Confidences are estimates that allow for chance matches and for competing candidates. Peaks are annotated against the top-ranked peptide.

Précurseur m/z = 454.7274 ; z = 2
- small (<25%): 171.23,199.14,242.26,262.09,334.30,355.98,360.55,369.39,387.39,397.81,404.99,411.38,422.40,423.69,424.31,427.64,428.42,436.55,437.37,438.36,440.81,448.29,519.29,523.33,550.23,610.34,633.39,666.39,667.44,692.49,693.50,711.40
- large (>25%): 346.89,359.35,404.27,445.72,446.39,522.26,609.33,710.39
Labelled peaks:
171.23,a2
199.14,b2
262.09,y2
355.98,y6^2
359.35,y3
404.27,y7^2
445.72,precursor-H2O^2
522.26,y4
523.33,y4 M+1
550.23,b5
609.33,y5
610.34,y5 M+1
710.39,y6
711.40,y6 M+1
Top hit: TPTSYPSR
Certainty: 0.99
Formula: C39H61N11O14
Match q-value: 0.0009
Neutral mass: 907.440 Da
Order taken from the database: S7-R8

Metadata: Species in the dataset: Bathymodiolus thermophilus and Bathymodiolus azoricus. The sample: material: gill tissue. Proteins were cut into peptides with trypsin. Low-resolution MS/MS; allow 0.5 m/z on fragment masses.